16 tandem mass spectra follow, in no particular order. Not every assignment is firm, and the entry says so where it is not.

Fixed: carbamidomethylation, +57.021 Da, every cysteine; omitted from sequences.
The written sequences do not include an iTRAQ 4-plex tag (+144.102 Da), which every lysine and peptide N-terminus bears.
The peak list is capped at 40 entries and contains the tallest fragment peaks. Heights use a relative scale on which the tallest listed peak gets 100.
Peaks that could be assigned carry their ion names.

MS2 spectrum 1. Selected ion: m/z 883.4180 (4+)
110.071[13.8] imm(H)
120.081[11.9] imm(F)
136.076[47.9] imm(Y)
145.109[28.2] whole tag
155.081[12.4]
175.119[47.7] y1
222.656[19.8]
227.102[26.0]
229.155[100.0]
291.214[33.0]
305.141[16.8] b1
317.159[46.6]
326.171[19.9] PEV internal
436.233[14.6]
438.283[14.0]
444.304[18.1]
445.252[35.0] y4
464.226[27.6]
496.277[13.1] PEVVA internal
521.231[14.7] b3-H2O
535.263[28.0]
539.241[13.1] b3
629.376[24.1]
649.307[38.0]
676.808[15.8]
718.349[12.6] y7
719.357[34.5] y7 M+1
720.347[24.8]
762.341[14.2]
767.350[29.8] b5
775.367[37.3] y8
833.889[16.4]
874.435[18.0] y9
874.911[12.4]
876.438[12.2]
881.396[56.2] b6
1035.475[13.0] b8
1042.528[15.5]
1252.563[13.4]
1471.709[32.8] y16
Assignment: CFSIDNPGYEPEVVAVHPGGDTVAVGGTDGNVR selected as M+1 (prob. 90%)
Bonds covered: 11 of 32
Order taken from the database: F2-S3, I4-D5, P7-G8, Y9-H17, P18-A24, G27-D29, G30-V32

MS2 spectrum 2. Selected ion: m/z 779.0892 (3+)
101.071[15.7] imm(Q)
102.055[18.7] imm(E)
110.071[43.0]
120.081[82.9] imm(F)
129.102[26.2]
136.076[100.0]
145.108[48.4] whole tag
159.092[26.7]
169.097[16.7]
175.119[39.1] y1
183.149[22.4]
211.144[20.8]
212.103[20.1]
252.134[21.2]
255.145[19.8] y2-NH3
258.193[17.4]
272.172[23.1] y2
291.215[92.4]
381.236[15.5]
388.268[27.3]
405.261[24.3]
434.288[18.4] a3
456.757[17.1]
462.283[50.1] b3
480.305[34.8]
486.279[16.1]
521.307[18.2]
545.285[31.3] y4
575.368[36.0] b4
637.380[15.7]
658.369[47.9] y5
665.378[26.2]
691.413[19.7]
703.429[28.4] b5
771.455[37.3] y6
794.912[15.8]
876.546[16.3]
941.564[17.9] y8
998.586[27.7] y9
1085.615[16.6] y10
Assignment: FGLLQGTSAETSGGLLICLPR selected as M+1 (prob. 98%)
Bonds covered: 11 of 20
Order taken from the database: F1-L3, G6-T11, G14-L15, C18-L19

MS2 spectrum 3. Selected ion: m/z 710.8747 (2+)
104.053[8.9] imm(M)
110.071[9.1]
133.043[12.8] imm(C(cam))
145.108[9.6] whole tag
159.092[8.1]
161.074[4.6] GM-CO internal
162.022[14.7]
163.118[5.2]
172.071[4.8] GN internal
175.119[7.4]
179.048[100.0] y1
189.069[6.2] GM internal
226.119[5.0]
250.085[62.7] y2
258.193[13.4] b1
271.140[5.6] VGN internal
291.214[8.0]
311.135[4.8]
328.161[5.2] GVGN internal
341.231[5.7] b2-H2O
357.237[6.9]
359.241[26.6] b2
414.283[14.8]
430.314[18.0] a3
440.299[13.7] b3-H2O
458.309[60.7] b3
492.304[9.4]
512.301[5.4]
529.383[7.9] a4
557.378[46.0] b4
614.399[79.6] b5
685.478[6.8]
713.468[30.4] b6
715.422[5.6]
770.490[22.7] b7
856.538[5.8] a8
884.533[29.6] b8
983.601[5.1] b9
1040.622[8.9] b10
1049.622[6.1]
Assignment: ITVVGVGNVGMAC (prob. 99%)
Precursor error: +0.9 ppm
Bonds covered: 12 of 12
Order taken from the database: none

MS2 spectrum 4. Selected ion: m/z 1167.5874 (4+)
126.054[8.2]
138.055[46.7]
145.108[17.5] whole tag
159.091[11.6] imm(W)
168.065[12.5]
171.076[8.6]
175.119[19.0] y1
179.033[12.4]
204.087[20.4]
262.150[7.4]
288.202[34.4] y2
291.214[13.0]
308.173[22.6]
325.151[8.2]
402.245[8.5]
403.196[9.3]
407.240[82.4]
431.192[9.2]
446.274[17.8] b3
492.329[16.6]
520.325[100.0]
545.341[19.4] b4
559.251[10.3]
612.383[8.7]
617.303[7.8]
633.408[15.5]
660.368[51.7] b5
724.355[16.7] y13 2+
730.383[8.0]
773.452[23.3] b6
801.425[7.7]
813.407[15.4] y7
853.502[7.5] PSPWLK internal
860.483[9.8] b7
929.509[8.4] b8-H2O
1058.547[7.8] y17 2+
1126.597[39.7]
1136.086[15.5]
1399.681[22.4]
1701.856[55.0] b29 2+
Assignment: TTVVDLSSESTLQQWSTP(ox)GSTPSPWLKPSFTAMPSPEDLR selected as M+2 (prob. 55%); or TTVVDLSSESTLQQWSTPGSTPSPWLKPSFTAM(ox)PSPEDLR selected as M+2 (prob. 10%); or TTVVDLSSESTLQQWSTPGSTPSPW(ox)LKPSFTAMPSPEDLR selected as M+2 (prob. 5%); or TTVVDLSSESTLQQWSTPGSTPSP(ox)WLKPSFTAMPSPEDLR selected as M+2 (prob. 5%)

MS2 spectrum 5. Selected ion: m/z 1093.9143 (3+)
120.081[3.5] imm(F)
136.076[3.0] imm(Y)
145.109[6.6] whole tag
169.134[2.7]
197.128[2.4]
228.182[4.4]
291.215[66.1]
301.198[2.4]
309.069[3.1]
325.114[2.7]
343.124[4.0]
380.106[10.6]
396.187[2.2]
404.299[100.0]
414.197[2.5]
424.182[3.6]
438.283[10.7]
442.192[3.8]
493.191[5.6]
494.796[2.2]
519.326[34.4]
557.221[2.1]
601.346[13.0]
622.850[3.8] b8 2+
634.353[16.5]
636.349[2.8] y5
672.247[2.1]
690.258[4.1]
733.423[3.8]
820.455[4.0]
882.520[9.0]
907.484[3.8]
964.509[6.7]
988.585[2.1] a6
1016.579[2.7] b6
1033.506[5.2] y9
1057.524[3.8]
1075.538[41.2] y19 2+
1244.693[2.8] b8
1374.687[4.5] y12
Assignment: KFFTGFLDTPVISYPPFPGNEANYLR selected as M+1 (prob. 60%)

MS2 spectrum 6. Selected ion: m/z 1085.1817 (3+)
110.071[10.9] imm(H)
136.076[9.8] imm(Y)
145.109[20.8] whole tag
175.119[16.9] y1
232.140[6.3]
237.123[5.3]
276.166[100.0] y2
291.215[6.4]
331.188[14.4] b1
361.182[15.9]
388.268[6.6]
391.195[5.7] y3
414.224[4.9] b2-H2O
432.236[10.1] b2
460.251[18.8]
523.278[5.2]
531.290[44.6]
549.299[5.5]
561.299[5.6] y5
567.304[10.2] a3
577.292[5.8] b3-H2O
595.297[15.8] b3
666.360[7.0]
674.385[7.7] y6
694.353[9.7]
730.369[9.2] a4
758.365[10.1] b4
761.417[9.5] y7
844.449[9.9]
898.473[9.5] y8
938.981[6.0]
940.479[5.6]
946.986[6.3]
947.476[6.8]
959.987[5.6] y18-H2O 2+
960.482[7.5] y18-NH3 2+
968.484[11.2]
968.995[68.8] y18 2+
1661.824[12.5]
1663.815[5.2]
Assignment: WTYYQAEDDPGREQTGLEAHSLGLDTR selected as M+1 (prob. 90%)
Bonds covered: 12 of 26
Order taken from the database: Q5-D9, P10-A19, G23-L24

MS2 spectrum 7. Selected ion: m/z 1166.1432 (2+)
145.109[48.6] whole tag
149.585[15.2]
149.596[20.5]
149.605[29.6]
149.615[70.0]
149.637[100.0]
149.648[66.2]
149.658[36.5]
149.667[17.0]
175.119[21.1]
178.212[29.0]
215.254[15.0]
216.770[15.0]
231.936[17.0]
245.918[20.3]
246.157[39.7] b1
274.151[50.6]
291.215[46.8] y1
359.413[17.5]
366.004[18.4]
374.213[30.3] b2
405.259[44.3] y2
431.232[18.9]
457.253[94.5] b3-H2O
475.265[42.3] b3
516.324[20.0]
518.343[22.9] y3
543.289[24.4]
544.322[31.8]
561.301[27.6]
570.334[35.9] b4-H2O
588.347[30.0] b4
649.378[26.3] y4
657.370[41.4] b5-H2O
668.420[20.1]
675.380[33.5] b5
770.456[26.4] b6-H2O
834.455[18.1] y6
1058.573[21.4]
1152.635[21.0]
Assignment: TQTISLGQGQGPIAANMINK selected as M+1 (prob. 99%)
Bonds covered: 10 of 19
Order taken from the database: L6-A14, A15-N16

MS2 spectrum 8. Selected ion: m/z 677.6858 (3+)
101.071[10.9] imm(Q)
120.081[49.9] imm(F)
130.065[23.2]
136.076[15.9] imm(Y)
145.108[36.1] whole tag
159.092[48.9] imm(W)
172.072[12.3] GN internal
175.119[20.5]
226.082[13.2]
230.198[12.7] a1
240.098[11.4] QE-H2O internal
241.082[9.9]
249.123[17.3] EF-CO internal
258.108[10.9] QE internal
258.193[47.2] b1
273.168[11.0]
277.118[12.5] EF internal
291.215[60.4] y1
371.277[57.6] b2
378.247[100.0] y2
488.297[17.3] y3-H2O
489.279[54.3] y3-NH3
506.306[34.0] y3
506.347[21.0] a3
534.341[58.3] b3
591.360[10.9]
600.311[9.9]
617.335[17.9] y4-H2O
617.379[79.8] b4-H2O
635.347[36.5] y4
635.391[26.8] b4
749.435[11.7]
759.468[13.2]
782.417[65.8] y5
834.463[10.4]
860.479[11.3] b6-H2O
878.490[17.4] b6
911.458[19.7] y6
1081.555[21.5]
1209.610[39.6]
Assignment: LIYTWGNQEFEQSK (prob. 99%)
Precursor error: +0.1 ppm
Bonds covered: 11 of 13
Order taken from the database: W5-G6, N7-Q8

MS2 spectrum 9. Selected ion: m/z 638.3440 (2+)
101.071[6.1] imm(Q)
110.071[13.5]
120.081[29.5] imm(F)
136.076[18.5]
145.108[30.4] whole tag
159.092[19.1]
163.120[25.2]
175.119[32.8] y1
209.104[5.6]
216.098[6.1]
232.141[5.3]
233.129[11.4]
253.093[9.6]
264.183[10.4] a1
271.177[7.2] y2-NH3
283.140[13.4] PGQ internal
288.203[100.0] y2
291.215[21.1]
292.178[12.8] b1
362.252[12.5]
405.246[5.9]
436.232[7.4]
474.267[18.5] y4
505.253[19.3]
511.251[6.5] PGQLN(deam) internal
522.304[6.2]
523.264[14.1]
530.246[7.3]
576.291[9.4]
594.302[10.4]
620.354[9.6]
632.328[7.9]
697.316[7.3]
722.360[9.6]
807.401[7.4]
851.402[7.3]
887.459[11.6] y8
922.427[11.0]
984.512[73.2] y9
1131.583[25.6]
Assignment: FPGQLN(deam)ADLR (prob. 95%)
Precursor error: -0.5 ppm
Bonds covered: 5 of 9
Order taken from the database: G3-N6, A7-D8

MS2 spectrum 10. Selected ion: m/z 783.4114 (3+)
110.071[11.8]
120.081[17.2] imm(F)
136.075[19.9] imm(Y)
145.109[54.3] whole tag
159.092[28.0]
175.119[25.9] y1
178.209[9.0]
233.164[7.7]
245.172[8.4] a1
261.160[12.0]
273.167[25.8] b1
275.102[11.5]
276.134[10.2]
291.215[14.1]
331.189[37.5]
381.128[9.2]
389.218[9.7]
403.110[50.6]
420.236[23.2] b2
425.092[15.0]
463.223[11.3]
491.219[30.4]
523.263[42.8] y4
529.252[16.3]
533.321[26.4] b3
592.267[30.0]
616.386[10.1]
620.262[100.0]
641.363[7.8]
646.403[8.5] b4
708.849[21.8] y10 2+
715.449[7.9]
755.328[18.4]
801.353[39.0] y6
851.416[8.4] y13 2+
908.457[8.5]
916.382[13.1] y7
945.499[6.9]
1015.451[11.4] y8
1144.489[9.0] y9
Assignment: QFIILGDKEVDYDSNFR selected as M+1 (prob. 99%)
Bonds covered: 11 of 16
Order taken from the database: L5-D7, Y12-D13, S14-F16

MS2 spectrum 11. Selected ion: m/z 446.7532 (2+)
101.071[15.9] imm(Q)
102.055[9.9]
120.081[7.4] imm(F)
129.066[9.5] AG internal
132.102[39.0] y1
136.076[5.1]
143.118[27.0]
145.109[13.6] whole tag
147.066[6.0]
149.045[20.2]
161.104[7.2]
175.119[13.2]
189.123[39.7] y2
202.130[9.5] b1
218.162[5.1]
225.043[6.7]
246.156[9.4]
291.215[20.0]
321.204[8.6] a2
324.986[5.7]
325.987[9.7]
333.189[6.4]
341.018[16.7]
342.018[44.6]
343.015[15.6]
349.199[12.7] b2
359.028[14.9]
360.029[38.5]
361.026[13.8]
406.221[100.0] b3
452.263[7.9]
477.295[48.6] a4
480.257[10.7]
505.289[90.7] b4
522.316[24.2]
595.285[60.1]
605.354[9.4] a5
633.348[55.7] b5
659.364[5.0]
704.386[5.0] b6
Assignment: GFGVQAGL (prob. 99%)
Precursor error: -2.0 ppm
Bonds covered: 7 of 7
Order taken from the database: none

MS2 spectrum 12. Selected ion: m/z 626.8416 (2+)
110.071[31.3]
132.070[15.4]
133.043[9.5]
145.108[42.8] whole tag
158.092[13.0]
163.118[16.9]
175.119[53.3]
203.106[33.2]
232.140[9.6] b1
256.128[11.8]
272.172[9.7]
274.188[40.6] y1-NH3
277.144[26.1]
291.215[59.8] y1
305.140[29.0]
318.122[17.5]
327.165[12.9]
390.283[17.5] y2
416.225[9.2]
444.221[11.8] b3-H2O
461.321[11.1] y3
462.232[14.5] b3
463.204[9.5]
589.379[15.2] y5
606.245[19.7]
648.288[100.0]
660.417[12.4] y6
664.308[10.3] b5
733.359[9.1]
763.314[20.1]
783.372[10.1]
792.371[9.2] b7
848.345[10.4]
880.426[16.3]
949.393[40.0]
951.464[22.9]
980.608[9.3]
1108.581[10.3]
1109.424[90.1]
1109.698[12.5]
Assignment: SETMAGAAVK (prob. 99%)
Precursor error: -4.0 ppm
Bonds covered: 7 of 9
Order taken from the database: E2-T3, G6-A7

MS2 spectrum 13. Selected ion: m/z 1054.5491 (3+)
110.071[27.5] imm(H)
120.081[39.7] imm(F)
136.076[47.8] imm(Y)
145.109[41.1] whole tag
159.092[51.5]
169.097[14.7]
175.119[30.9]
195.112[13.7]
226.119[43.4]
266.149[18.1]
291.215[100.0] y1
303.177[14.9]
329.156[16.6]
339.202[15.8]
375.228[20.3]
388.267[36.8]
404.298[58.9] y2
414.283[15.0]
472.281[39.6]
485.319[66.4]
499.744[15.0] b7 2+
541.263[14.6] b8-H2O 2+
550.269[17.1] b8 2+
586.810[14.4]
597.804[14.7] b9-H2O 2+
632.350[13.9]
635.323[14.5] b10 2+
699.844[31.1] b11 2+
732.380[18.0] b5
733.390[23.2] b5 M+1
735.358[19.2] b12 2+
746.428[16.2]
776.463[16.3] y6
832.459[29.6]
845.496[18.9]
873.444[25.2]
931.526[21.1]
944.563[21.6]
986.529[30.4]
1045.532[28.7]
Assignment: SISHYHETLGEALQGVELEFSGLDIK selected as M+1 (prob. 85%); or SISHYHETLGEALQ(deam)GVELEFSGLDIK (prob. 5%)
Bonds covered: 9 of 25
Order taken from the database: S1-Y5, H6-E7, L9-G10, L13-F20, S21-D24

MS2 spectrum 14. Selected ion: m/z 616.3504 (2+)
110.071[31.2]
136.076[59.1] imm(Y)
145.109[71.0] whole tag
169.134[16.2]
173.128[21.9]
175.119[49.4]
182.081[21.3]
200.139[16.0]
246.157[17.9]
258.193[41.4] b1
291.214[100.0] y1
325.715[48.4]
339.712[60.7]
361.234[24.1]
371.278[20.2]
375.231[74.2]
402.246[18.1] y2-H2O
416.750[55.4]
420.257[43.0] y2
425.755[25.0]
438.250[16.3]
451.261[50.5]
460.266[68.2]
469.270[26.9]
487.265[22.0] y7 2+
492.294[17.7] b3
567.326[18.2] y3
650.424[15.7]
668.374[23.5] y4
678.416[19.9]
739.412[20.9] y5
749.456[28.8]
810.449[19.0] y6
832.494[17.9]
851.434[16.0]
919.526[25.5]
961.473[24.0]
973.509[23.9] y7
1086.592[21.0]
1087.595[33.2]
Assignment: LYAATFEK selected as M+1 (prob. 99%)
Bonds covered: 7 of 7
Order taken from the database: none

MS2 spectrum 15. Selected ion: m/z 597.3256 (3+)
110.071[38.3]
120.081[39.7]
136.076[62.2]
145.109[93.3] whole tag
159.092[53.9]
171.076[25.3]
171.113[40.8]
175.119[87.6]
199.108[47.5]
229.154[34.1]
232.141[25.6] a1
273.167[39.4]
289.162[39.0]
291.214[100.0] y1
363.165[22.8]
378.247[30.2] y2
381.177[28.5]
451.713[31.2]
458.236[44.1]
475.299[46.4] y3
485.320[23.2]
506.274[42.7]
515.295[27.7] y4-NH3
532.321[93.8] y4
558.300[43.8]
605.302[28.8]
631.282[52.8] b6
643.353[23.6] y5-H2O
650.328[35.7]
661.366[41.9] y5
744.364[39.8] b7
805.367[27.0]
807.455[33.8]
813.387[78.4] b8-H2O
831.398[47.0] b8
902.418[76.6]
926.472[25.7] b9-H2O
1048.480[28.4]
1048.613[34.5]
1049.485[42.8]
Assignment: DAGEGGLSLAIEGPSK selected as M+1 (prob. 99%)
Bonds covered: 8 of 15
Order taken from the database: D1-G6, L9-I11

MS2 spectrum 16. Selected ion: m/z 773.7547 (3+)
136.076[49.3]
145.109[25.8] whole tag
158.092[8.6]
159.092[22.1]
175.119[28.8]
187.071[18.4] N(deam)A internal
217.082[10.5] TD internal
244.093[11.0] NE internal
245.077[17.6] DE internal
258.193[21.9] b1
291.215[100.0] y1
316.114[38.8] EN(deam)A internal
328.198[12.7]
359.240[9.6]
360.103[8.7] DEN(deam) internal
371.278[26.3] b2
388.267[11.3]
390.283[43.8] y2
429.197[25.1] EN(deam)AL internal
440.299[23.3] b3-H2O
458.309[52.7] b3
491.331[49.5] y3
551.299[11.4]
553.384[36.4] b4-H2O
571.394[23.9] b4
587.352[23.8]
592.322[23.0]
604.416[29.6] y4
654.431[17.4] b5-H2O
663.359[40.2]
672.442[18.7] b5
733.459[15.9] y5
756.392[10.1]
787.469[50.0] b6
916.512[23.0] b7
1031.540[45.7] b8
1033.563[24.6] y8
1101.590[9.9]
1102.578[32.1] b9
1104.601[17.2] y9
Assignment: LISLTDEN(deam)ALAGNEELTVK (prob. 99%)
Precursor error: -1.6 ppm
Bonds covered: 16 of 18
Order taken from the database: G12-E14

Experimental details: Sample: Mus musculus. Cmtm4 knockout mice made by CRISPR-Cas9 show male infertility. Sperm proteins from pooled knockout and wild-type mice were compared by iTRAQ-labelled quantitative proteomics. Experimental condition: material: sperm; itraq mix: Cmtm4 knockout and wild type. The peptides result from digestion with trypsin. Spectrometer: Q Exactive.